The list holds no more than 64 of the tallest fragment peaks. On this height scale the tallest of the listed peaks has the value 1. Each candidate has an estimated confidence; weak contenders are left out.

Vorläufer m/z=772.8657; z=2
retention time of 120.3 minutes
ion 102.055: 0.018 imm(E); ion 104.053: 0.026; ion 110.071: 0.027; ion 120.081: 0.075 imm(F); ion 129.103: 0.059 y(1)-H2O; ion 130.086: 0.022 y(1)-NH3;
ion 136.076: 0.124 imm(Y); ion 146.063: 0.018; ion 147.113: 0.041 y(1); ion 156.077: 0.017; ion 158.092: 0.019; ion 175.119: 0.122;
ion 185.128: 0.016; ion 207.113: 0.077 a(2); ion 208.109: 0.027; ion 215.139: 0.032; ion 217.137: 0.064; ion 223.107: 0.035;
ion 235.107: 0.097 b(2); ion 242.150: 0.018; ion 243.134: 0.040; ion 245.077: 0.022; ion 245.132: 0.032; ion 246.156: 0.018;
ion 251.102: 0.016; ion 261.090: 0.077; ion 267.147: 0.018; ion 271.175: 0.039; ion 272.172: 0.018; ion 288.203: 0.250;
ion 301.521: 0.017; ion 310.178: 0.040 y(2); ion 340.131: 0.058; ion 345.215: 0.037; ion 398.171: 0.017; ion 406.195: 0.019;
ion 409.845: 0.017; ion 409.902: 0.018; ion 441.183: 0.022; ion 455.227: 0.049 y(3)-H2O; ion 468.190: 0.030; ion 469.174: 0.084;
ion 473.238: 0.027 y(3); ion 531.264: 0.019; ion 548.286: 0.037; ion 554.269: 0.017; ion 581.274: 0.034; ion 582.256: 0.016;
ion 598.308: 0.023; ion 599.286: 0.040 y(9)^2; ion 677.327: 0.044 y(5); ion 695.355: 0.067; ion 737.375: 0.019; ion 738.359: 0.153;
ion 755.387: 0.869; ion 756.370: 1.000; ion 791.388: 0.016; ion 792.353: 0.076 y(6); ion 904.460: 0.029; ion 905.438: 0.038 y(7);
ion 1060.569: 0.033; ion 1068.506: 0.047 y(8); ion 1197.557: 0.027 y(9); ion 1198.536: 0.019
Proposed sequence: YAIEYLN[Deamidated]GFYYK
Confidence in the match: very strong
PTMs: deamidation on N7
Chemical formula: C77H101N13O21
Explained intensity: 20%
Cleavages seen: 9 of 11
Source protein: RRM domain-containing protein (DPMN_147545, A0A9D4IZE8)
Protein positions: 345-356
Neutral mass: 1543.717 Da
Stretches of unproven order: Y1-A2, G8-F9

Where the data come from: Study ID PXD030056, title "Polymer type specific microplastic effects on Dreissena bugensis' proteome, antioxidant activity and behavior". Biological source: Dreissena rostriformis bugensis. Experimental condition: material: digestive gland. Proteins were proteolysed with trypsin. The peptides were measured on Q Exactive HF-X.